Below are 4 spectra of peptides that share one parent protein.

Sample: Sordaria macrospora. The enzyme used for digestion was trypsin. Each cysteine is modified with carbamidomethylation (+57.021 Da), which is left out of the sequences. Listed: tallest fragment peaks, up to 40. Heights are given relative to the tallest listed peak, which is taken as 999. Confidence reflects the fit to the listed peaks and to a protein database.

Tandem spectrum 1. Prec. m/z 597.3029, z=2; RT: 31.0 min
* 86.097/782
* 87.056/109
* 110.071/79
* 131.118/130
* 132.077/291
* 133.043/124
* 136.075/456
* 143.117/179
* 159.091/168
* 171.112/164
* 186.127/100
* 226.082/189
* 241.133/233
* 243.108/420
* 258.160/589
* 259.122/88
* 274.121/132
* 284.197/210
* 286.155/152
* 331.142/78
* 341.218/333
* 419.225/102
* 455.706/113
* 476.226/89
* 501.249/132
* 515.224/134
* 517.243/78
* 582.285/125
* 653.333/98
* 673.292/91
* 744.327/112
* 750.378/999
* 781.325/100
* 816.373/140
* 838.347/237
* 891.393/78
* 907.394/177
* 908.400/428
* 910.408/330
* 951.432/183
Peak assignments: 86.097 (Imm-L/I); 87.056 (Imm-N); 133.043 (Imm-C(cam)); 136.075 (Imm-Y); 143.117 (a2); 171.112 (b2); 274.121 (int. IC); 284.197 (b3); 419.225 (y4); 455.706 (y8^2); 517.243 (int. PAYNA); 582.285 (y5); 653.333 (y6); 750.378 (y7); 910.408 (y8)
First choice: GLICPAYNASK (prob. 0.99)
Probably mixed in: WVYAGDCPPK [z=2] - 286.155 (b2); 341.218 (y3); 501.249 (y4); 673.292 (y6); 907.394 (y8)

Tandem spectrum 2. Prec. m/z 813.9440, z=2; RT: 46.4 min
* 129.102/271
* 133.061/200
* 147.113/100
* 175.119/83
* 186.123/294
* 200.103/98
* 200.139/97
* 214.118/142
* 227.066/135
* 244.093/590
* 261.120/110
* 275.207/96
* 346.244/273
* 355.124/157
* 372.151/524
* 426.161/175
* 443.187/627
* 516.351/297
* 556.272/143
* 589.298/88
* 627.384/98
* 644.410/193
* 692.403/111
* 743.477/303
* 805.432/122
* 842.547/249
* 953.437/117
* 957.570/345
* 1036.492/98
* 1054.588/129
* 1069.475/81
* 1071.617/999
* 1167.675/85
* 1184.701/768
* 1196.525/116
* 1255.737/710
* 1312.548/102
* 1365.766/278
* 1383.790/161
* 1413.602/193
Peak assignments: 129.102 (y1-H2O); 147.113 (y1); 200.103 (int. QA); 200.139 (int. AK); 227.066 (b2-NH3); 244.093 (b2); 275.207 (y2); 346.244 (y3); 355.124 (b3-NH3); 372.151 (b3); 426.161 (b4-NH3); 443.187 (b4); 516.351 (y5); 556.272 (b5); 627.384 (y6-NH3); 644.410 (y6); 692.403 (y13^2); 743.477 (y7); 805.432 (prec-NH3^2); 842.547 (y8); 957.570 (y9); 1054.588 (y10-NH3); 1071.617 (y10); 1167.675 (y11-NH3); 1184.701 (y11); 1255.737 (y12); 1383.790 (y13)
First choice: DQQALNDVVQGIAKK (prob. 0.99)

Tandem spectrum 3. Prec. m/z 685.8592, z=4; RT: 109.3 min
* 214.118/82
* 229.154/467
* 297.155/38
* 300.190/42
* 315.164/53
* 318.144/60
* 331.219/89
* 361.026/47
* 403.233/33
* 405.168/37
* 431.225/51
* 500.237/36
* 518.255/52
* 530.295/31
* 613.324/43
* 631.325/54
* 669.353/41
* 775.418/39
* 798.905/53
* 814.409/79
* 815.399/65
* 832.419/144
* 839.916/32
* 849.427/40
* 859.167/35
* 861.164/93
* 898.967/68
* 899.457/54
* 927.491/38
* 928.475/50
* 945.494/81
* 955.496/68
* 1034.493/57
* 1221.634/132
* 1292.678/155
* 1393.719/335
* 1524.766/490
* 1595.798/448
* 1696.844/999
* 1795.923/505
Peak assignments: 214.118 (b2); 297.155 (b3-H2O); 315.164 (b3); 318.144 (int. PGY); 331.219 (y2); 431.225 (int. PGYI); 530.295 (int. PGYIV); 669.353 (b7); 775.418 (y6); 814.409 (b8-H2O); 815.399 (b8-NH3); 832.419 (b8); 839.916 (y15-H2O^2); 927.491 (b9-H2O); 928.475 (b9-NH3); 945.494 (b9); 1034.493 (y8-NH3); 1221.634 (y10); 1292.678 (y11); 1393.719 (y12); 1524.766 (y13); 1595.798 (y14); 1696.844 (y15); 1795.923 (y16)
First choice: VNTLSPGYIVTAMTAGLFEAFPERR (prob. 0.99)

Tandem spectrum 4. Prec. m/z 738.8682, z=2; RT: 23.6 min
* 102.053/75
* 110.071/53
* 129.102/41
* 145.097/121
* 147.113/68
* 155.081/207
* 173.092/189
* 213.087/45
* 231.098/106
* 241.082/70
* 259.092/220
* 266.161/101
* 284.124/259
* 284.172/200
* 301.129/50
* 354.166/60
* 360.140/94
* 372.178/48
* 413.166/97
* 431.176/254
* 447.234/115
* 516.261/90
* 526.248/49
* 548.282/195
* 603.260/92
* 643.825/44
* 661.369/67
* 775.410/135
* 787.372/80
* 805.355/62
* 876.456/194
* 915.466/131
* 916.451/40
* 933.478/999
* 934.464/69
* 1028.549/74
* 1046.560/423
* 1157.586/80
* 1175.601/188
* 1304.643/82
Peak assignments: 110.071 (Imm-H); 129.102 (y1-H2O); 145.097 (a2); 147.113 (y1); 155.081 (b2-H2O); 173.092 (b2); 213.087 (int. TE-H2O); 231.098 (int. TE); 241.082 (int. EE-H2O); 259.092 (int. EE); 266.161 (y2-H2O); 284.124 (b3-H2O); 284.172 (y2); 301.129 (int. YH); 354.166 (int. EEL-H2O); 360.140 (int. TEE); 372.178 (int. EEL); 413.166 (b4-H2O); 431.176 (b4); 447.234 (y3); 526.248 (b5-H2O); 548.282 (y4); 643.825 (y11-H2O^2); 661.369 (y5); 775.410 (y6); 876.456 (y7); 915.466 (y8-H2O); 916.451 (y8-NH3); 933.478 (y8); 1028.549 (y9-H2O); 1046.560 (y9); 1157.586 (y10-H2O); 1175.601 (y10); 1304.643 (y11)
First choice: ATEELGTNITYHK (prob. 0.99)

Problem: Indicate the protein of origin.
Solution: Uncharacterized protein (SMACR_04992, A0A8S8ZZE8).

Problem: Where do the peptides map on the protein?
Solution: ATEELGTNITYHK (136-148), DQQALNDVVQGIAKK (153-167), GLICPAYNASK (239-249), VNTLSPGYIVTAMTAGLFEAFPERR (270-294).

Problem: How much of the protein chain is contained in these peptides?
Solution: 64 of 341 residues (19%).